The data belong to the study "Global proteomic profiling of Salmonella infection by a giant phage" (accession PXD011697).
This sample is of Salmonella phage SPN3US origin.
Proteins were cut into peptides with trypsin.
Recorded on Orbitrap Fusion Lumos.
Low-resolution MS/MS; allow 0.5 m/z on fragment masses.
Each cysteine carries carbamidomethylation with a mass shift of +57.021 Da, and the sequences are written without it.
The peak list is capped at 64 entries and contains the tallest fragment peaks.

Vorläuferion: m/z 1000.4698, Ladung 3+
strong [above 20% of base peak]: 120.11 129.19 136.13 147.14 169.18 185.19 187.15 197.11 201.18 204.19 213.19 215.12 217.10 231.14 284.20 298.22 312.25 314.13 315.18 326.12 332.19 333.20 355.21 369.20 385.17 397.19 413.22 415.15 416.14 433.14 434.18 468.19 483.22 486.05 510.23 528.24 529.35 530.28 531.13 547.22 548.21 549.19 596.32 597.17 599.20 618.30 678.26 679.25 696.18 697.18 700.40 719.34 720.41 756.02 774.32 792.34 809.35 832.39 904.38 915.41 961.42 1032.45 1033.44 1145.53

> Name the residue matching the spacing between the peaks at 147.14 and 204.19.
Subtraction gives 57.05, which matches the residue mass of glycine (G) (57.02).

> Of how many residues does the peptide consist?
Its length is 28 residues.

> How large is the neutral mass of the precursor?
2998.388 Da = 3 × (m/z − 1.00728).

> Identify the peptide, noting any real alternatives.
1) ADNTM(+15.99)FIGNDPVTDDTMIAELTALTEGK, probability 99%

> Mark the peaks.
imm(F) = 120.11 | y1 = 147.14 | b2 or y2-17 = 187.15 | y2 = 204.19 | y3 = 333.20 | b4-17 = 385.17 | y4 = 434.18 | b5-18 = 531.13 | y5 = 547.22 | y5 isotope = 548.21 | b5 = 549.19 | y6 = 618.30 | b6-18 = 678.26 | b6 = 696.18 | b6 isotope = 697.18 | y7 = 719.34 | y7 isotope = 720.41 | b7 = 809.35 | y8 = 832.39 | y17^2+ = 904.38 | y9 = 961.42 | y10 = 1032.45 | y10 isotope = 1033.44 | y11 = 1145.53

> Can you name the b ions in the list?
b5, b6 and b7.

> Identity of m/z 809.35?
That peak, m/z 809.35, is b7: the first 7 residues (ADNTMFI), charge 1+.